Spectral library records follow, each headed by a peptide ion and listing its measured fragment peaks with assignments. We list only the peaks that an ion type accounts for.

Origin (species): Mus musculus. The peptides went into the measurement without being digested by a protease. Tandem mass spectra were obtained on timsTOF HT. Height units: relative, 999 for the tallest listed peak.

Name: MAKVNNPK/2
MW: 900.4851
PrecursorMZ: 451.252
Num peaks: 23
244.163 152 y2+
328.159 38 internal VNN
331.180 45 b3+
341.180 31 y3-NH3+
341.697 154 y6-NH3++
350.210 266 y6++
358.208 104 y3+
377.215 39 y7-NH3++
385.729 375 y7++
413.248 40 internal AKVN
430.249 99 b4+
442.735 45 parent-NH3++
455.225 87 y4-NH3+
456.256 53 internal KVNN
472.251 416 y4+
544.292 49 b5+
554.292 48 y5-NH3+
571.320 999 y5+
658.335 105 b6+
682.389 127 y6-NH3+
699.416 770 y6+
753.426 105 y7-NH3+
770.452 639 y7+
Confidence: 0.99

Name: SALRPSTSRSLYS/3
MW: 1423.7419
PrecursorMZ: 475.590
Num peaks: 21
270.191 33 internal LR
469.588 45 parent-H2O+++
469.916 45 parent-NH3+++
470.254 50 b9-NH3++
478.765 94 b9++
499.250 36 y9++
508.288 108 b5-NH3+
513.279 31 b10-H2O++
522.284 359 b10++
569.819 38 b11-H2O++
570.320 60 b11-NH3++
577.308 48 y10++
578.826 985 b11++
624.841 114 y11-H2O++
625.332 41 y5+
633.846 999 y11++
651.354 43 b12-H2O++
660.358 647 b12++
669.361 284 y12++
712.368 35 y6+
813.409 79 y7+
Confidence: 0.99

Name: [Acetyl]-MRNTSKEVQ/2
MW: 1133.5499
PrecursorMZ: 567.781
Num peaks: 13
436.210 478 b7-H2O++
436.697 252 b7-NH3++
445.216 339 b7++
472.747 248 y8-NH3++
485.749 356 b8-H2O++
494.749 999 b8++
545.249 604 b4+
558.772 782 parent-H2O++
632.286 330 b5+
760.380 348 b6+
872.407 291 b7-NH3+
889.421 617 b7+
988.480 360 b8+
Confidence: 0.98

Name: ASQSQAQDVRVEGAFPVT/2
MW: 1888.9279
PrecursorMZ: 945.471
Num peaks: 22
298.173 59 y3-H2O+
316.186 999 y3+
344.196 45 internal FPV
463.256 568 y4+
484.216 98 b5-H2O+
502.229 71 b5+
573.264 108 b6+
591.316 89 y6+
678.829 91 b13++
684.295 47 b7-NH3+
701.328 47 b7+
714.353 83 b14++
720.361 127 y7+
778.874 68 b15-H2O++
787.884 339 b15++
816.343 60 b8+
836.417 182 b16++
885.945 297 b17++
915.420 52 b9+
936.464 71 parent-H2O++
936.945 82 parent-NH3++
975.534 188 y9+
Confidence: 0.99